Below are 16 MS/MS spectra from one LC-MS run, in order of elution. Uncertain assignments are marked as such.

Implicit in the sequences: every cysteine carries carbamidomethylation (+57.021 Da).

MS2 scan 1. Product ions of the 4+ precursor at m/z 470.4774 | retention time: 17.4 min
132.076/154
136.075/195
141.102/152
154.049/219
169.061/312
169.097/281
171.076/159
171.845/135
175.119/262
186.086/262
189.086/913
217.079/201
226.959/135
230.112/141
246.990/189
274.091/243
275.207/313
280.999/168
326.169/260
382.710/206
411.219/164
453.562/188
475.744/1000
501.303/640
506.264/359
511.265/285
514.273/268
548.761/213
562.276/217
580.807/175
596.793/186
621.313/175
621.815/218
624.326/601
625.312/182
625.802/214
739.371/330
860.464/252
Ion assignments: 275.207 -> y2, 860.464 -> y8, 580.807 -> y11++, 624.326 -> y12++, 739.371 -> y14++, 217.079 -> b2, 189.086 -> a2
Assignment: SEGQTESGDKPSLAGCKK
Match confidence: highly likely, 90%

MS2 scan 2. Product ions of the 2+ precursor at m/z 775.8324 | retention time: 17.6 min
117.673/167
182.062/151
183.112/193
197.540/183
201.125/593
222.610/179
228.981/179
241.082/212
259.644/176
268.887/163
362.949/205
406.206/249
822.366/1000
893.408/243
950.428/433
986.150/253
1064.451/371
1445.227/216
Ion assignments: 406.206 -> y4, 822.366 -> y8, 893.408 -> y9, 950.428 -> y10, 1064.451 -> y11, 201.125 -> a2
Assignment: EVEENGASEAESGSR
Match confidence: highly likely, 90%

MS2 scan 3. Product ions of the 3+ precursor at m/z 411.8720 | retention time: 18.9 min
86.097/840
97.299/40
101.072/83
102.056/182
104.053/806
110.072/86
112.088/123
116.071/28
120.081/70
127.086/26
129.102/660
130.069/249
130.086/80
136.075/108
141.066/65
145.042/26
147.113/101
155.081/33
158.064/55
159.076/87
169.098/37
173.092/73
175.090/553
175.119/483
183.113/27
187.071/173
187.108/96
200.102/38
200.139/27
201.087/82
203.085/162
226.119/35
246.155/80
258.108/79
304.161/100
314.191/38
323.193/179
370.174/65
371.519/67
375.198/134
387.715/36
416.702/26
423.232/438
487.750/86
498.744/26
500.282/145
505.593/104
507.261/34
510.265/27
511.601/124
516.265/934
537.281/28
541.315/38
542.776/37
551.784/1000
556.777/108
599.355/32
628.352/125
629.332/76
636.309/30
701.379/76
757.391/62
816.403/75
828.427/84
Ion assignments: 175.119 -> y1, 323.193 -> y5++, 387.715 -> y6++, 423.232 -> y7++, 487.750 -> y8++, 516.265 -> y9++, 551.784 -> y10++, 203.085 -> b2, 314.191 -> y2-NH3, 628.352 -> y5-NH3, 757.391 -> y6-NH3, 828.427 -> y7-NH3, 507.261 -> y9-H2O++, 542.776 -> y10-H2O++, 175.090 -> a2, 159.076 -> int(GE-CO), 173.092 -> int(EA-CO), 187.071 -> int(GE), 201.087 -> int(EA), 258.108 -> int(AGE), 86.097 -> imm(L/I), 102.056 -> imm(E), 104.053 -> imm(M), 112.088 -> imm(R-NH3)
Assignment: MAGEAESNLRR
Match confidence: almost certain, 99%

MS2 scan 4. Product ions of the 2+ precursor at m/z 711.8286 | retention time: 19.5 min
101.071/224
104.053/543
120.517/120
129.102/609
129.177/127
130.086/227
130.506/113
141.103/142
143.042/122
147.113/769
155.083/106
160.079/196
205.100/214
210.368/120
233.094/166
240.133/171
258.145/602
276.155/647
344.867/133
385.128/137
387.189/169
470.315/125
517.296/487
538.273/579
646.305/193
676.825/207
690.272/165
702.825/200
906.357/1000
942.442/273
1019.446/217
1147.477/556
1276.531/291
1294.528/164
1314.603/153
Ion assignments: 147.113 -> y1, 276.155 -> y2, 517.296 -> y4, 538.273 -> y9++, 646.305 -> y11++, 233.094 -> b2, 906.357 -> b8, 1019.446 -> b9, 1276.531 -> b11, 129.102 -> y1-H2O, 130.086 -> y1-NH3, 258.145 -> y2-H2O, 387.189 -> y3-NH3, 205.100 -> a2, 702.825 -> prec-H2O++, 101.071 -> imm(Q), 104.053 -> imm(M)
Assignment: MTDADRTDLQEK
Match confidence: almost certain, 98%

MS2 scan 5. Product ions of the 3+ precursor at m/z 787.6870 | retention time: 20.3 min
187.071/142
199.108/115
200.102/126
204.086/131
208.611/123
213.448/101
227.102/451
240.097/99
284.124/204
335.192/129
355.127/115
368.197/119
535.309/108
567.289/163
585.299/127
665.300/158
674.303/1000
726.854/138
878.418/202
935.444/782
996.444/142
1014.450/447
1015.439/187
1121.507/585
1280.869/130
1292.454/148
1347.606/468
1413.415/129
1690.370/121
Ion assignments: 335.192 -> y3, 535.309 -> y5, 878.418 -> y9, 935.444 -> y10, 1121.507 -> y12, 1347.606 -> y14, 674.303 -> y14++, 585.299 -> b6, 1014.450 -> b10, 665.300 -> y14-H2O++, 1015.439 -> y21-NH3++, 368.197 -> b4-H2O, 567.289 -> b6-H2O, 996.444 -> b10-H2O, 187.071 -> int(EG), 199.108 -> int(PE-CO), 200.102 -> int(AQ), 227.102 -> int(PE), 284.124 -> int(PEG)
Assignment: EKGAAQGDEQPEGEGGDGNSLSTK
Match confidence: highly likely, 90%

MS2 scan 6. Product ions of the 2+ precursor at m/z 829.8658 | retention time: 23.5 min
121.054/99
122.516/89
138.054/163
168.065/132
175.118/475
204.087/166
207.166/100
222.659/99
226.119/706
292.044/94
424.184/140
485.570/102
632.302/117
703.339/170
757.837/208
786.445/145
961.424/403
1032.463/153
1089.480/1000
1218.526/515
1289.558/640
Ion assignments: 175.118 -> y1, 632.302 -> y6, 703.339 -> y7, 961.424 -> y9, 1032.463 -> y10, 1089.480 -> y11, 1218.526 -> y12, 1289.558 -> y13, 757.837 -> y15++, 424.184 -> b5-NH3, 226.119 -> int(PQ)
Assignment: SGPQAEGAEEAGAEAER
Match confidence: almost certain, 99%

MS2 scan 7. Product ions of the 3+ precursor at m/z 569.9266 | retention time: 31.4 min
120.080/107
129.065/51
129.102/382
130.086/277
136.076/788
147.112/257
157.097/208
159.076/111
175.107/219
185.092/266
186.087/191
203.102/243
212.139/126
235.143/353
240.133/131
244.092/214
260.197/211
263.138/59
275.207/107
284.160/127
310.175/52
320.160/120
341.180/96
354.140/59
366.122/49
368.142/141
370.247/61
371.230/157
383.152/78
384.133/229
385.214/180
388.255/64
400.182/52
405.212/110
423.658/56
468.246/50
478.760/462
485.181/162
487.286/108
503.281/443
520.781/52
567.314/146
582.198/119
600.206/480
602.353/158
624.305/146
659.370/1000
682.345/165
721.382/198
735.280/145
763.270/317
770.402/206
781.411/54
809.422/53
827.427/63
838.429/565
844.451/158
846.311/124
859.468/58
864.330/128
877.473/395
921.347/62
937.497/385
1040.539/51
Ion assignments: 147.112 -> y1, 260.197 -> y2, 388.255 -> y3, 503.281 -> y4, 602.353 -> y5, 659.370 -> y6, 844.451 -> y8, 384.133 -> b3, 485.181 -> b4, 600.206 -> b5, 763.270 -> b6, 921.347 -> b8, 129.102 -> y1-H2O, 130.086 -> y1-NH3, 370.247 -> y3-H2O, 371.230 -> y3-NH3, 770.402 -> y7-NH3, 385.214 -> y7-H2O++, 827.427 -> y8-NH3, 366.122 -> b3-H2O, 582.198 -> b5-H2O, 846.311 -> b7-H2O, 423.658 -> b7-H2O++, 735.280 -> a6, 157.097 -> int(GV), 159.076 -> int(TG), 186.087 -> int(GQ), 244.092 -> int(DQ), 354.140 -> int(HTD), 400.182 -> int(QGVD), 136.076 -> imm(Y)
Assignment: DMHTDYTGQGVDQLK
Match confidence: almost certain, 99%

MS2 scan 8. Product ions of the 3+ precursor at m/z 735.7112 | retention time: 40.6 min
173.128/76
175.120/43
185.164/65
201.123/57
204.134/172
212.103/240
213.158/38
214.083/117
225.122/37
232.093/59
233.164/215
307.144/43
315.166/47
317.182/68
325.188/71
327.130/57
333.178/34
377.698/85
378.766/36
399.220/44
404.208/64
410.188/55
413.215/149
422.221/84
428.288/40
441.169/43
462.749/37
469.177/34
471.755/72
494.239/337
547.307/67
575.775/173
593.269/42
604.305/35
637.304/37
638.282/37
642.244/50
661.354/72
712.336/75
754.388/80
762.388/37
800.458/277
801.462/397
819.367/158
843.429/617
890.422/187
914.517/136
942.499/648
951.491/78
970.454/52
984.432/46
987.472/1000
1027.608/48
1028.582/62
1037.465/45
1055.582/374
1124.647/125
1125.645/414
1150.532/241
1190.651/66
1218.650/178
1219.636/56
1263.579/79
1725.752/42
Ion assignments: 204.134 -> y2, 333.178 -> y3, 547.307 -> y5, 661.354 -> y6, 890.422 -> y8, 987.472 -> y9, 494.239 -> y9++, 1150.532 -> y10, 575.775 -> y10++, 843.429 -> b8, 422.221 -> b8++, 942.499 -> b9, 471.755 -> b9++, 1055.582 -> b10, 1218.650 -> b11, 315.166 -> y3-H2O, 970.454 -> y9-NH3, 754.388 -> b7-H2O, 377.698 -> b7-H2O++, 413.215 -> b8-H2O++, 462.749 -> b9-H2O++, 1190.651 -> a11, 173.128 -> int(SI-CO), 185.164 -> int(VL-CO), 201.123 -> int(SI), 212.103 -> int(PN), 213.158 -> int(VL), 327.130 -> int(PND)
Assignment: QRAESISAVLYPNDNTLEGK
Match confidence: highly likely, 90%

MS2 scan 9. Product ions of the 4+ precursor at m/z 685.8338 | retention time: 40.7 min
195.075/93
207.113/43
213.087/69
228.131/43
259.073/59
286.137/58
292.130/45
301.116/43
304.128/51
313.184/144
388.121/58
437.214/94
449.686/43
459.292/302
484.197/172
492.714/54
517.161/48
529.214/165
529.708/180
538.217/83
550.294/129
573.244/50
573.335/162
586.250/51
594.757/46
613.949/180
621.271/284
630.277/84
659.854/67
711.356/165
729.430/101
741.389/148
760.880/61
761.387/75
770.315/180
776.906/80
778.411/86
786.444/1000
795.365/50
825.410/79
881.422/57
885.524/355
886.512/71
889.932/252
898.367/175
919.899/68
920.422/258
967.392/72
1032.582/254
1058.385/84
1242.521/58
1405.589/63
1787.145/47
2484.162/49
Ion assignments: 459.292 -> y4, 573.335 -> y5, 729.430 -> y7, 786.444 -> y8, 1032.582 -> y10, 659.854 -> y13++, 741.389 -> y14++, 776.906 -> y15++, 538.217 -> b9++, 594.757 -> b10++, 630.277 -> b11++, 770.315 -> b7-NH3, 898.367 -> b8-NH3, 449.686 -> b8-NH3++, 529.214 -> b9-H2O++, 529.708 -> b9-NH3++, 586.250 -> b10-NH3++, 1242.521 -> b11-NH3, 621.271 -> b11-H2O++, 1405.589 -> b12-NH3, 919.899 -> b16-NH3++, 292.130 -> int(GSF), 313.184 -> int(PSK)
Assignment: QGSFHTEQCLAYGTQFVGGVNPSKK
Match confidence: highly likely, 90%

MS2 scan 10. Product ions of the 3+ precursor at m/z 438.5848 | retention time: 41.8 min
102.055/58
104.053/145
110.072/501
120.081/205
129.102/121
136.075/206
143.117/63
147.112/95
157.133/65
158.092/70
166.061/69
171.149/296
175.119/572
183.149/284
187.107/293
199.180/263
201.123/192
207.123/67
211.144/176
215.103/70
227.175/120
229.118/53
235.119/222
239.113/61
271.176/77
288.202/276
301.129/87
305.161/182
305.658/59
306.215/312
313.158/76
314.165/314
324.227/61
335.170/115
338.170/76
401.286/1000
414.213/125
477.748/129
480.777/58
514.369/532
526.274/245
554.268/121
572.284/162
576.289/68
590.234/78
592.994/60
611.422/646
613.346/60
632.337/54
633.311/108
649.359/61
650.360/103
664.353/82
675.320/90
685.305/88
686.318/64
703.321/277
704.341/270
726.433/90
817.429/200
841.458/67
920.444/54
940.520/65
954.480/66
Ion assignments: 175.119 -> y1, 288.202 -> y2, 401.286 -> y3, 514.369 -> y4, 611.422 -> y5, 306.215 -> y5++, 414.213 -> b3, 572.284 -> b5, 703.321 -> b6, 158.092 -> y1-NH3, 271.176 -> y2-NH3, 554.268 -> b5-H2O, 685.305 -> b6-H2O, 183.149 -> int(PL-CO), 199.180 -> int(LL-CO), 211.144 -> int(PL), 227.175 -> int(LL), 239.113 -> int(HT), 301.129 -> int(YH), 324.227 -> int(PLL), 104.053 -> imm(M), 110.072 -> imm(H), 136.075 -> imm(Y)
Assignment: LYHTGMPLLIR
Match confidence: almost certain, 99%

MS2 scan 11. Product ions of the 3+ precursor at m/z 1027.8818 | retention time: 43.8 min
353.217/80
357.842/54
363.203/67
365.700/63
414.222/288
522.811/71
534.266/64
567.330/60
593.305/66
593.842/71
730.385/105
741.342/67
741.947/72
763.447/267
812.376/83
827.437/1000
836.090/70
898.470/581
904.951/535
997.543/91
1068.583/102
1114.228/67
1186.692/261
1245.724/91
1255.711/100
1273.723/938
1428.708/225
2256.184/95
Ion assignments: 534.266 -> y6, 730.385 -> y8, 365.700 -> y8++, 827.437 -> y9, 414.222 -> y9++, 898.470 -> y10, 997.543 -> y11, 1068.583 -> y12, 1428.708 -> y16, 904.951 -> y20++, 567.330 -> b5, 763.447 -> b7, 522.811 -> b10++, 1186.692 -> b12, 593.842 -> b12++, 1273.723 -> b13, 1255.711 -> b13-H2O, 1245.724 -> a13, 353.217 -> int(PALA)
Assignment: RLPEAPVPALAASPPSVGSTDAVAPPVSGASGR
Match confidence: highly likely, 90%

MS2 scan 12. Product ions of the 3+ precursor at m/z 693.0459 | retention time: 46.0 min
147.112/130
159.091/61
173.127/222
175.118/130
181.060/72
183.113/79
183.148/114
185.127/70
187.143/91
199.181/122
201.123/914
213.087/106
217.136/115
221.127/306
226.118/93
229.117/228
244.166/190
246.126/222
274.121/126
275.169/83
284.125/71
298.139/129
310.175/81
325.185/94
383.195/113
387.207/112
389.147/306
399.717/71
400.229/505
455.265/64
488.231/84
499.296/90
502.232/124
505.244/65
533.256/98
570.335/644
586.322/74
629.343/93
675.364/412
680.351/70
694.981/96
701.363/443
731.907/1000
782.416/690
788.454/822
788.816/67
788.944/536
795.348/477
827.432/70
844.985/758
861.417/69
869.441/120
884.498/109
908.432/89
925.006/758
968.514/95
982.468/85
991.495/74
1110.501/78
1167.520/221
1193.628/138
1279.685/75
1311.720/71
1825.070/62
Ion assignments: 175.118 -> y1, 400.229 -> y4, 499.296 -> y5, 570.335 -> y6, 782.416 -> y8, 869.441 -> y9, 968.514 -> y10, 1193.628 -> y12, 675.364 -> y13++, 731.907 -> y14++, 788.454 -> y15++, 844.985 -> y16++, 925.006 -> y17++, 229.117 -> b2, 389.147 -> b3, 502.232 -> b4, 884.498 -> b7, 383.195 -> y8-NH3++, 201.123 -> a2, 213.087 -> int(PD), 226.118 -> int(PQ), 246.126 -> int(IC-CO), 274.121 -> int(IC), 284.125 -> int(PDA), 325.185 -> int(PQV), 387.207 -> int(ICL)
Assignment: DICLLLRPQVSPDAVPAGR
Match confidence: almost certain, 99%

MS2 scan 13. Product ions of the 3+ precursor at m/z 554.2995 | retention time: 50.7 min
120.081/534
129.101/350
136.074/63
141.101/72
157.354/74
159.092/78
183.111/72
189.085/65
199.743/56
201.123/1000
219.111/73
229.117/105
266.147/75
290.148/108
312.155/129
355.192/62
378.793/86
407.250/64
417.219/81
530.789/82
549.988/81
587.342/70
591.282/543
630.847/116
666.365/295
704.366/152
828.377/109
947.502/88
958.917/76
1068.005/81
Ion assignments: 417.219 -> y4, 591.282 -> y6, 704.366 -> y7, 530.789 -> y10++, 630.847 -> y12++, 666.365 -> y13++, 312.155 -> b3-H2O, 189.085 -> a2
Assignment: ESIASLLDKISSGNAR
Match confidence: almost certain, 99%

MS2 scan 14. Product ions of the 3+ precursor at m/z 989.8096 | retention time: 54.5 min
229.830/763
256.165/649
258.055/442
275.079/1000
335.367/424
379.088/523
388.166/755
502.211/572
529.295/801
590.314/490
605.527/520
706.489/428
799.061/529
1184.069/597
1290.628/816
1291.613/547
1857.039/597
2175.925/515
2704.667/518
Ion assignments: 529.295 -> y5, 1184.069 -> y22++, 1290.628 -> y24++, 275.079 -> b2, 388.166 -> b3, 502.211 -> b4, 258.055 -> b2-NH3
Assignment: CNLNVTDLDGNSALHWAAMLNQPDAVK
Match confidence: about even, 60%

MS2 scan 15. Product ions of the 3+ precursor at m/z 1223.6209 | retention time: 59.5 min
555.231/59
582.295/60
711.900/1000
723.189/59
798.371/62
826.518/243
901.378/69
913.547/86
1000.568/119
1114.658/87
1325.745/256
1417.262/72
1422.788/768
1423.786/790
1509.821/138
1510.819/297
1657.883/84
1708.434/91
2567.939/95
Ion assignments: 826.518 -> y8, 913.547 -> y9, 1000.568 -> y10, 1325.745 -> y13, 1422.788 -> y14, 711.900 -> y14++, 1509.821 -> y15, 798.371 -> b7-H2O, 1423.786 -> y14 isotope
Assignment: TLWTQGESPQAVAASPASETFSPPDISSPLATVLGR
Match confidence: about even, 60%

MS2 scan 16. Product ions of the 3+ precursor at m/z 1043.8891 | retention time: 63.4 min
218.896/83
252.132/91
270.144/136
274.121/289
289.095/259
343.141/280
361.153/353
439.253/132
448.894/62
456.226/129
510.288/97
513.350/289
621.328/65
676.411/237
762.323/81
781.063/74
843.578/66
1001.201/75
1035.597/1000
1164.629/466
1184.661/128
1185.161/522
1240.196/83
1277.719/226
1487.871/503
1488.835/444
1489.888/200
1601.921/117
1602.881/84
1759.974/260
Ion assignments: 513.350 -> y4, 676.411 -> y5, 1035.597 -> y8, 1164.629 -> y9, 1277.719 -> y10, 1487.871 -> y12, 1601.921 -> y13, 1759.974 -> y15, 1184.661 -> y21++, 274.121 -> b2, 361.153 -> b3, 762.323 -> b6, 1240.196 -> y22-NH3++, 343.141 -> b3-H2O, 456.226 -> b4-H2O, 289.095 -> int(CQ), 439.253 -> int(PLLD), 510.288 -> int(PLLDA)
Assignment: LCSLCQPLLDAVSANPLLEPYVYPLKR
Match confidence: highly likely, 90%

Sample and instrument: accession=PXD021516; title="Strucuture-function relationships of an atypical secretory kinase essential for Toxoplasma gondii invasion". The sample is from Toxoplasma gondii GT1. Toxoplasma gondii tachyzoites with the rhoptry kinase RON13 knocked down were compared with parental parasites. RON4 was immunoprecipitated and analysed by mass spectrometry to study the RON complex. The study aims to show how RON13 affects phosphorylation and invasion. The digesting enzyme was trypsin. Note that the instrument was Q Exactive Plus.